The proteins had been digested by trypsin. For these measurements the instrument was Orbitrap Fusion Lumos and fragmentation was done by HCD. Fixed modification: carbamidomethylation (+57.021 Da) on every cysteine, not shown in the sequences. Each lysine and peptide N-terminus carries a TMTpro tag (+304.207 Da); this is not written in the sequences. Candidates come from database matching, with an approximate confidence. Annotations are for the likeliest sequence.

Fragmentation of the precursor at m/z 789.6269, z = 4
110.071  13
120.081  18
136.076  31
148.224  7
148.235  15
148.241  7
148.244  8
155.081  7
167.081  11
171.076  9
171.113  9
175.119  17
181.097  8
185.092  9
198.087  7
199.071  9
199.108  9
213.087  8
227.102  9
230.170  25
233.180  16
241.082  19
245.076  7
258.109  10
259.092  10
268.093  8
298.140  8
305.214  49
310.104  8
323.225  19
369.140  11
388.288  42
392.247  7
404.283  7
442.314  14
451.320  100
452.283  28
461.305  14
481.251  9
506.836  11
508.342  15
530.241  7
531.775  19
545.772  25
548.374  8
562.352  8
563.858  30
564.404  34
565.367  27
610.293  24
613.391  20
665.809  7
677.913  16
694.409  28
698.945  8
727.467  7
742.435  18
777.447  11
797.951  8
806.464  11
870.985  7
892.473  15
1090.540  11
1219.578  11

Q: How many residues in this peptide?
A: Its length is 17 residues.

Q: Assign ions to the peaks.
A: y_1 +K (451.320), y_2++ +K (442.314), y_3++ +E (506.836), y_4++ +N (563.858), y_5++ +V (613.391), y_6++ +E (677.913), y_7++ +E (742.435), y_8++ +Q (806.464), y_9++ +E (870.985), b_1 +F (452.283), b_2 +L (565.367), b_3 +E (694.409), y_8-NH3++ (797.951), b_4-H3PO4 (777.447), b_5-H3PO4 (892.473), F immonium (120.081), whole tag (305.214)

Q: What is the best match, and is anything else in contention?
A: FLET(+79.97)DS(+79.97)EEEQEEVNEKK (very strong)

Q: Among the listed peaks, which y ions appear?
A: y1, y2, y3, y4, y5, y6, y7, y8 and y9.

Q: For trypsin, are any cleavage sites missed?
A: Count: 1. Location: after K16.

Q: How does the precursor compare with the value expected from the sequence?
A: Theoretical m/z 789.6277; mass error -1.0 ppm.

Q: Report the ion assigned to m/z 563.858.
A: The ion observed at m/z 563.858 is y_4++. It represents the last 4 residues (NEKK), charge 2+.